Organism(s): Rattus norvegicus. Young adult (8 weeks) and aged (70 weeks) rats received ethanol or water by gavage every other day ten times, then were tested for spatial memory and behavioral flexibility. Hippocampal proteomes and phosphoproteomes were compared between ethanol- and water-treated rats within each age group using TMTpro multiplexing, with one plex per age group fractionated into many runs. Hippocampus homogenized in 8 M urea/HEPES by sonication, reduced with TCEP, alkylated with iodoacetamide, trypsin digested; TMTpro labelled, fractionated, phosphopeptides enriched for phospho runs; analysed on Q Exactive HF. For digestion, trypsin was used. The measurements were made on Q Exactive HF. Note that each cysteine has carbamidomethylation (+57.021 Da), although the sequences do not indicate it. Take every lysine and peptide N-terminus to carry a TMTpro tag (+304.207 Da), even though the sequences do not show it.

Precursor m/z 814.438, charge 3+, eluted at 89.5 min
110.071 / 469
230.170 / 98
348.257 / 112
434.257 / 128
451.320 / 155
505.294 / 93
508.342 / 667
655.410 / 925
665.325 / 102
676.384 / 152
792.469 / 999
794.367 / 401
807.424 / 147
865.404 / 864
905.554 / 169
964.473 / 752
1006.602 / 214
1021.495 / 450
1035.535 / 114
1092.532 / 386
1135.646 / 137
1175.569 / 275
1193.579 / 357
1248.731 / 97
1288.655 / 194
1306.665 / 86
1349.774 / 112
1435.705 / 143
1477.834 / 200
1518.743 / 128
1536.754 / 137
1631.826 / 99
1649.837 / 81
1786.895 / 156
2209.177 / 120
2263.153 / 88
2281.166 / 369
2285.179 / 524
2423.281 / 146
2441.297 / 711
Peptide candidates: {"EACEAVGATLETLHFGK": 0.99}
Formula: C95[13C]14H175N23[15N]4O33S
Bond coverage: 16 of 16
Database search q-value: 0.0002
Stretches of unproven order: none
Peak labels:
mz,ion
110.071,imm H
434.257,b1
451.320,y1
505.294,b2
508.342,y2
655.410,y3
665.325,b3
792.469,y4
794.367,b4
865.404,b5
905.554,y5
964.473,b6
1006.602,y6
1021.495,b7
1092.532,b8
1135.646,y7
1175.569,b9-18
1193.579,b9
1248.731,y8
1288.655,b10-18
1306.665,b10
1349.774,y9
1435.705,b11
1477.834,y11
1518.743,b12-18
1536.754,b12
1631.826,b13-18
1649.837,b13
1786.895,b14
2441.297,parent